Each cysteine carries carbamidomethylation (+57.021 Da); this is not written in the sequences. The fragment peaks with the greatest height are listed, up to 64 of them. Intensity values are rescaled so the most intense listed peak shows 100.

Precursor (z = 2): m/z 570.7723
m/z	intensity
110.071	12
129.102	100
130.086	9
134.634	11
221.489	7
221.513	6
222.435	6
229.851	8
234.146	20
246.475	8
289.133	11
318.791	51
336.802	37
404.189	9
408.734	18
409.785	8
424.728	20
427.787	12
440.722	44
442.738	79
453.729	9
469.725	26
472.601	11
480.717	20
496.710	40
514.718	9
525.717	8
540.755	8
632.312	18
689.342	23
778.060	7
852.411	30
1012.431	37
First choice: KCYGPEATSK [0.99]
Modifications: only the fixed ones; Elemental formula: C48H77N13O17S; Calculated monoisotopic mass: 1139.5281 Da; Precursor error: +1.7 ppm; Backbone bonds with an ion: 5 of 9; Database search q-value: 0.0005
Interpreted peaks: 129.102 y1-H2O, 1012.431 y9, 852.411 y8, 689.342 y7, 234.146 y2, 632.312 y6, 289.133 b2, 130.086 y1-NH3

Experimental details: The digestion used trypsin. Tandem mass spectra were obtained on Orbitrap Fusion. Fragments with a clear isotope pattern were recalculated as singly charged ions.